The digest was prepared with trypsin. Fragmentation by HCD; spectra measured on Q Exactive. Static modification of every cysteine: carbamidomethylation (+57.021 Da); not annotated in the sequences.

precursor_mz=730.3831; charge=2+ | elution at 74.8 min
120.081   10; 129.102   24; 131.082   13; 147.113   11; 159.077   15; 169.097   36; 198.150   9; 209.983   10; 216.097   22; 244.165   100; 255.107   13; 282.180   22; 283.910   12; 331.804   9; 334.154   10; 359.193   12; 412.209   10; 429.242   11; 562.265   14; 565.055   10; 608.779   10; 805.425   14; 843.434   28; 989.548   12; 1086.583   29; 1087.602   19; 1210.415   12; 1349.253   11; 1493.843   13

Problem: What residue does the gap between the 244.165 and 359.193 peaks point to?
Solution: A difference of 115.028 is observed; it matches aspartate (D), residue mass 115.027.

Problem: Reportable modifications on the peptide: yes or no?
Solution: No modification to report.

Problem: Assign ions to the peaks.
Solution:
147.113 y1 +K
244.165 y2 +P
359.193 y3 +D
805.425 y6 +FWL
989.548 y8 +AI
159.077 b2 +AS
129.102 y1-H2O
255.107 b3-H2O
131.082 a2
169.097 int PA
216.097 int NT
282.180 int PAI
334.154 int FW
562.265 int FWLD
120.081 imm F

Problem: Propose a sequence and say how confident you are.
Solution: ASNTPAIFWLDPK
Est. probability: 0.99
Could also be: none in contention

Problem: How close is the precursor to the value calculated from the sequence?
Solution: The theoretical m/z is 730.3826, which gives an error of +0.6 ppm.

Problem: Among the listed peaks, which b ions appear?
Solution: b2.

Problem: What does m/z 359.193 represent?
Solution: It is y3 at m/z 359.193: the last 3 residues (DPK), charge 1+.